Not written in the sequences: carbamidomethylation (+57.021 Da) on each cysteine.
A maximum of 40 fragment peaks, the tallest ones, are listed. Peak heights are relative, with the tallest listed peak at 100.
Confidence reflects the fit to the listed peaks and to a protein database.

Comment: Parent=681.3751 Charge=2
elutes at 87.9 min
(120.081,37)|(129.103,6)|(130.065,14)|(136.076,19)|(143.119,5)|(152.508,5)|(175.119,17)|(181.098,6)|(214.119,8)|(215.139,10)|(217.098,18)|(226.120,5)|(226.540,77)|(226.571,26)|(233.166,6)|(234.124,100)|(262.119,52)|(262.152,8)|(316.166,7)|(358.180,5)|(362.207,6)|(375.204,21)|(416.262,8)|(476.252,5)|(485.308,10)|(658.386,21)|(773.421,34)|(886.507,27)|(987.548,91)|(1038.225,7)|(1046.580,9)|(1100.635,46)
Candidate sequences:
#1 NFITIDEILQR - 0.99
Modifications: none
Elemental formula: C61H100N16O19
Theoretical neutral mass: 1360.7351 Da
Matched intensity: 67%
Precursor neutral mass: 1360.736 Da
Order taken from the database: N1-F2, E7-I8, L9-Q10
Annotated peaks: 234.12 -> a2; 987.55 -> y8; 262.12 -> b2; 1100.64 -> y9; 120.08 -> immonium F; 773.42 -> y6; 886.51 -> y7; 658.39 -> y5; 375.20 -> b3; 175.12 -> y1; 215.14 -> int. IT; 416.26 -> y3; 362.21 -> int. FIT; 476.25 -> b4; 358.18 -> b3-NH3

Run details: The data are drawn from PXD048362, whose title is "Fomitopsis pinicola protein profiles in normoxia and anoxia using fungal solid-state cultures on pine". Source species: Fomitopsis pinicola. Digestion protease: trypsin. The spectra were recorded on Orbitrap Exploris 480.